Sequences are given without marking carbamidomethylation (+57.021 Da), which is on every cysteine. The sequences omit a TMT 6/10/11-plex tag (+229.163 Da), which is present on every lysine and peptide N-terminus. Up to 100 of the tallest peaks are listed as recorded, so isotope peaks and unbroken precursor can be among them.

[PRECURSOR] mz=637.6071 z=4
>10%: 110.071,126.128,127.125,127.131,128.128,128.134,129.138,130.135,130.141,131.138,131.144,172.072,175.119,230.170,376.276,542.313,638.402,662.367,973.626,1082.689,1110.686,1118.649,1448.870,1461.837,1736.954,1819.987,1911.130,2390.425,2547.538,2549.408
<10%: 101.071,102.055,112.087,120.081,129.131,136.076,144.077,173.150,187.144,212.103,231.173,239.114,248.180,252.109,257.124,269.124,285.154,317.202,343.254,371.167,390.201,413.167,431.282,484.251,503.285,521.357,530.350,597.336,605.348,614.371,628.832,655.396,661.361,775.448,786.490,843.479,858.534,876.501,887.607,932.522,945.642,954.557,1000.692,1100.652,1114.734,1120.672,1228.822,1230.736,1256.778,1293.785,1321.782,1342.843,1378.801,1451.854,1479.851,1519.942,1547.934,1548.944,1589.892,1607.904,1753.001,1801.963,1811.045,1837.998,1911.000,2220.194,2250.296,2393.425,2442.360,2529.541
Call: CIIKHPNGTQETILLNHT
Confidence: almost certain, 99%
Theoretical neutral mass: 2546.4045 Da
Error: -2.0 ppm
Cleavages seen: 14 of 17
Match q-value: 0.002
From protein: Aconitate hydratase, mitochondrial (ACO2, Q99798)
Location: 740-757
Species: Homo sapiens
Measured neutral mass: 2546.399 Da
Specificity: one end was not made by the enzyme
Residues whose order the peaks leave open: I3-K4, P6-N7, H17-T18
Ions assigned:
101.071  immonium Q
102.055  y1-H2O
110.071  immonium H
126.128  tag reporter
127.125  tag reporter
127.131  tag reporter
128.128  tag reporter
128.134  tag reporter
129.131  tag reporter
129.138  tag reporter
130.135  tag reporter
130.141  tag reporter
131.138  tag reporter
131.144  tag reporter
230.170  cleaved tag
231.173  cleaved tag M+1
239.114  y2-H2O
257.124  y2
269.124  internal PNG
371.167  y3
390.201  b1
484.251  y4
503.285  b2
597.336  y5
973.626  b4
1082.689  a5
1110.686  b5
1293.785  a7
1321.782  b7
1378.801  b8
1451.854  a9
1461.837  b9-H2O
1479.851  b9
1589.892  b10-H2O
1607.904  b10
1736.954  b11
1819.987  b12-H2O
1837.998  b12

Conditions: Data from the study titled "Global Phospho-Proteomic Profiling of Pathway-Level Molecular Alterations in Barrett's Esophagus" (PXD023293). Sample origin: Homo sapiens. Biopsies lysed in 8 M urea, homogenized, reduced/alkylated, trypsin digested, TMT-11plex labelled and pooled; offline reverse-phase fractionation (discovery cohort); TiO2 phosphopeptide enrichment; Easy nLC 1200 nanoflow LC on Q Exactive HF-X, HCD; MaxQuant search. Sample details: material: esophageal biopsy; multiplexed: Barrett's esophagus, paired adjacent normal and non-Barrett's control biopsies. Digest: trypsin. Data acquired on Q Exactive HF-X. These are deconvoluted peaks, so an ion of higher charge, the precursor included, can appear at its 1+ m/z.